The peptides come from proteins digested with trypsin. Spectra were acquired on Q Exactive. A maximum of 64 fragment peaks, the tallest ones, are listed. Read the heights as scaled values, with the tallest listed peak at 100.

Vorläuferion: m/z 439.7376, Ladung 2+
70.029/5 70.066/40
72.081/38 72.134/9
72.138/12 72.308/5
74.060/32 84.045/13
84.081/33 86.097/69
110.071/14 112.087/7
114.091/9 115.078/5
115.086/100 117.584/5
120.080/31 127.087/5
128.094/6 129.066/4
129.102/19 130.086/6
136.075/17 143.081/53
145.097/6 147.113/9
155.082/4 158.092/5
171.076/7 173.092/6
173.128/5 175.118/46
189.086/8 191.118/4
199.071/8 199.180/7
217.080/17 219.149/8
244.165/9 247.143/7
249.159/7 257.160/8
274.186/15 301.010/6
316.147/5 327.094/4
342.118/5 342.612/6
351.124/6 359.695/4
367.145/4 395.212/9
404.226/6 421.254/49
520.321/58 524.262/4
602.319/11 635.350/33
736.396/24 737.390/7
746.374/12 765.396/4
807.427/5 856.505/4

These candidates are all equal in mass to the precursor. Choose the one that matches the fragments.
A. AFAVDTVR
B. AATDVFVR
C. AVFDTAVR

Best fit: B
Match counts for b and y ions: 4 for A, 8 for B and 4 for C.

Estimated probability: 99%
Peak assignments: imm(V) at 72.081 | imm(T) at 74.060 | imm(R-NH3) at 112.087 | a_2 at 115.086 | imm(F) at 120.080 | b_2 at 143.081 | int AT-CO at 145.097 | int AT-H2O at 155.082 | y_1-NH3 at 158.092 | int AT at 173.092 | y_1 at 175.118 | int TD-CO at 189.086 | int TD-H2O at 199.071 | int TD at 217.080 | int VF-CO at 219.149 | int VF at 247.143 | y_2-NH3 at 257.160 | y_2 at 274.186 | int TDV at 316.147 | y_6-H2O^2+ at 359.695 | y_7-H2O^2+ at 395.212 | y_3 at 421.254 | y_4 at 520.321 | y_5 at 635.350 | y_6 at 736.396 | y_7 at 807.427